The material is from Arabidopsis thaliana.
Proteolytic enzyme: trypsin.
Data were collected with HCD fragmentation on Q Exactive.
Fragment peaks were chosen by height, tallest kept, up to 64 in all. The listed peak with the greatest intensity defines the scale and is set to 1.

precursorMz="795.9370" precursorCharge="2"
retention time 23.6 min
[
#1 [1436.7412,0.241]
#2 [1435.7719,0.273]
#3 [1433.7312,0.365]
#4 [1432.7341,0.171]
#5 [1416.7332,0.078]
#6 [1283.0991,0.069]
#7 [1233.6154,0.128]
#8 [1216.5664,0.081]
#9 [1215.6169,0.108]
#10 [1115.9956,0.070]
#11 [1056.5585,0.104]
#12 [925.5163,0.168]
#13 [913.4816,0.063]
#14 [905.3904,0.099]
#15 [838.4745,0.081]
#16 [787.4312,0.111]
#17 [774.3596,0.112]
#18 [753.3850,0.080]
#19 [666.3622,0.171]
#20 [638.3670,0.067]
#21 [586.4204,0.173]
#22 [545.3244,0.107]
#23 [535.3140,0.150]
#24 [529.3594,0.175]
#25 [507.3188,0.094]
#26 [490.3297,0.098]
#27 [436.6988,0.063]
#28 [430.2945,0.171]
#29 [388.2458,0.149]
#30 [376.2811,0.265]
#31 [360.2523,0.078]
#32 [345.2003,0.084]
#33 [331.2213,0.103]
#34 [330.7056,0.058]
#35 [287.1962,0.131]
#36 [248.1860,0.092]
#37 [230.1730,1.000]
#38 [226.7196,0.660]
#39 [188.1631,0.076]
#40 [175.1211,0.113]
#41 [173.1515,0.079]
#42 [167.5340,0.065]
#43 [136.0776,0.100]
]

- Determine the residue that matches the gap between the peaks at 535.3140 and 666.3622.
  For a gap of 131.0482, the match is methionine (M), with residue mass 131.0405.

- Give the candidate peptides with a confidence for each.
  (tmt)-GTFMSSGGFNK(tmt) (99%)

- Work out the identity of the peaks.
  230.1730 → whole tag
287.1962 → b1+
360.2523 → a2+
376.2811 → y1+
388.2458 → b2+
490.3297 → y2+
507.3188 → a3+
535.3140 → b3+
638.3670 → a4+
666.3622 → b4+
753.3850 → b5+
787.4312 → parent-NH3++
838.4745 → y6+
925.5163 → y7+
1056.5585 → y8+
1215.6169 → b10+

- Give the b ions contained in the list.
  b1, b2, b3, b4, b5 and b10.

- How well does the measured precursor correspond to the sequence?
  Expected m/z 795.9212; deviation +19.9 ppm.

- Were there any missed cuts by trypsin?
  Zero missed sites.